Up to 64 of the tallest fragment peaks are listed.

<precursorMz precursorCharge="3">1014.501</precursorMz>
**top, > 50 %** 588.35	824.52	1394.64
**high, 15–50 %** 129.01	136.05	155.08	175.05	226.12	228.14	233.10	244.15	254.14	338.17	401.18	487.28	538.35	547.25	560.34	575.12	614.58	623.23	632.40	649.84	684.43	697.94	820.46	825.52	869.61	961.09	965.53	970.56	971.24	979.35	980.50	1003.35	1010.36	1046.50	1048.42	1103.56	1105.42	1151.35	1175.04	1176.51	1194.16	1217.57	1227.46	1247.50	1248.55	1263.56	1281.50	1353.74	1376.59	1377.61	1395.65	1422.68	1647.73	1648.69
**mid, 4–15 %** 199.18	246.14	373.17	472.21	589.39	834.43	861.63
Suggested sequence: VQSGIHGNATQTSIPGVFAAGDVMDHIYR (confidence 0.99)
Calculated mass: 3040.4825 Da
Intensity explained: 47%
Cleavages seen: 14 of 28
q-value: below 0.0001
Order not fixed by the main ion series: V1-Q2, S3-T10, T12-S13, I14-V17, D22-V23, M24-D25
Assignments: 824.52 = y15++ or b17++, 1394.64 = y12, 588.35 = y4, 1647.73 = y15 or b17, 1176.51 = y10, 1395.65 = y12 iso1, 1105.42 = y9, 1247.50 = y11, 1376.59 = y12-H2O or b14-H2O, 965.53 = b10, 1227.46 = b25++, 1281.50 = b13, 175.05 = y1, 1046.50 = b22-NH3++ or b22-H2O++, 1048.42 = y8, 1263.56 = b13-H2O, 697.94 = b14++ or y12++, 338.17 = y2, 226.12 = y3++, 136.05 = imm(Y), 547.25 = b11++, 228.14 = b2, 834.43 = y6, 589.39 = y4 iso1

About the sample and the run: Proteins were proteolysed with trypsin. Measured on Orbitrap Fusion (HCD). The fragment scans are low resolution (about ±0.5 m/z).